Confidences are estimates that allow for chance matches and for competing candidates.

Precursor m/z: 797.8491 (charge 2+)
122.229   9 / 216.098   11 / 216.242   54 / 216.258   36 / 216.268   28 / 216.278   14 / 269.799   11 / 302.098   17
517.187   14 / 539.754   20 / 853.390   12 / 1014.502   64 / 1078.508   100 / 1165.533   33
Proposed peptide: DGEQSPGASM(ox)TIEEK (confidence 90%)
Mass error: +0.5 ppm; Explained intensity: 64%; From protein: 2-isopropylmalate synthase (leuA, B9L7G8); Location: 13-27; Residues the ladder does not order: D1-E3, P6-A8, S9-K15
Explained peaks: 1078.508: y10 | 1014.502: y10-CH4SO | 1165.533: y11 | 539.754: y10^2+ | 302.098: b3 | 517.187: b5 | 853.390: y7 | 216.098: internal QS

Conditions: In terms of species, the sample is from Nautilia sp. PV-1. Sample conditions: strain: PV-1; material: cells; genome: NZ_CP026530. Proteins were cut into peptides with trypsin. What were the spectra measured on? Q Exactive HF.